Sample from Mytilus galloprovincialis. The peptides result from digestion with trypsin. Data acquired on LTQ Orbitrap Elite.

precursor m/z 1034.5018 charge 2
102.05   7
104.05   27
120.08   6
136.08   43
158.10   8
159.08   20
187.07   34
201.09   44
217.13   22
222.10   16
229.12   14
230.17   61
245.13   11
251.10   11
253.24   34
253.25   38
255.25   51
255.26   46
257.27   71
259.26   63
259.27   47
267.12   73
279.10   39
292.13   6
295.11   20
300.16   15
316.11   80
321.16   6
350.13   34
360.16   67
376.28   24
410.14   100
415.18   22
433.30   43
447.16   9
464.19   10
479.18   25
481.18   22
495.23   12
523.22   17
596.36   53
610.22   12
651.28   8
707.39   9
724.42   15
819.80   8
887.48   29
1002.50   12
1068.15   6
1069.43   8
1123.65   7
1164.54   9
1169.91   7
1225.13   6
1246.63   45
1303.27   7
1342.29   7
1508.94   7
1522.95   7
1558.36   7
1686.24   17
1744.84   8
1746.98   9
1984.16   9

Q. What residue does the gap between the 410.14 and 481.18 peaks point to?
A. Between the peaks lies a gap of 71.04, matching alanine (A), for which the residue mass is 71.04.

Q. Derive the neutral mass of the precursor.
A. The neutral mass is 2066.989 Da, from (m/z − 1.00728) × 2.

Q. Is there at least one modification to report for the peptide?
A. Yes. Reportable: a TMT 6/10/11-plex tag on K15.

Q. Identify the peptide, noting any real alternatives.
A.
1. MYDAEVIPFDYQYGK(+229.16): 99%

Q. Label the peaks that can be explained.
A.
102.05	imm. E
104.05	imm. M
120.08	imm. F
136.08	imm. Y
230.17	intact tag
267.12	a2
295.11	b2
300.16	int AEV
316.11	int DAE
350.13	int YDA
360.16	int PFD
376.28	y1
410.14	b3
415.18	int DAEV
433.30	y2
479.18	int YDAE
481.18	b4
523.22	int PFDY
596.36	y3
610.22	b5
651.28	int PFDYQ
707.39	y4-NH3
724.42	y4
887.48	y5
1002.50	y6
1246.63	y8